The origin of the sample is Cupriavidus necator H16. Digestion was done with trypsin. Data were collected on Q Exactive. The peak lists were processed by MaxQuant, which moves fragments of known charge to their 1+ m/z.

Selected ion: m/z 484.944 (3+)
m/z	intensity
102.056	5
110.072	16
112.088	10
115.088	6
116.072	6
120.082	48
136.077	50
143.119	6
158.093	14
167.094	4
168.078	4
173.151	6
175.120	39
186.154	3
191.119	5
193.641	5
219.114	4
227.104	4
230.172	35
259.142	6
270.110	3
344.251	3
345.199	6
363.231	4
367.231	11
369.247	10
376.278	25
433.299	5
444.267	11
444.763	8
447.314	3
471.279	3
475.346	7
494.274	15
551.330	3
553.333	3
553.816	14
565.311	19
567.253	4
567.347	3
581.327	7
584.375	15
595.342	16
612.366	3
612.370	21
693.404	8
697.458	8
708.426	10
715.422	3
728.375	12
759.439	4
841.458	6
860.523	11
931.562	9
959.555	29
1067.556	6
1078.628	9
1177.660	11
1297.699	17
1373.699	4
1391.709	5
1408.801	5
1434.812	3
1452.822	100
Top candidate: [TMT6plex]-RPELYAFATR
Reliability: near certain
Other contenders: none in contention
Formula: C64[13C]4H106N17[15N]O17; Matched intensity: 67%; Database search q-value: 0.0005; Source protein: Iron-sulfur cluster-binding protein (H16_A1391, Q0KBU4); Location: 410-419; Protein's organism: Cupriavidus necator
Peak identities:
imm. E	102.06
imm. R-NH3	112.09
imm. F	120.08
imm. Y	136.08
y1-NH3	158.09
y1	175.12
int AF-CO	191.12
b1 2+	193.64
int AF	219.11
int PE	227.10
tag ion	230.17
y2-NH3	259.14
b4 2+	363.23
b5 2+	444.76
b6-H2O 2+	471.28
y4	494.27
b7 2+	553.82
y5	565.31
a3	584.38
b3-NH3	595.34
b3	612.37
b4-NH3	708.43
y6	728.38
y7	841.46
a6	931.56
b6	959.56
y9	1067.56
b8	1177.66
precursor	1452.82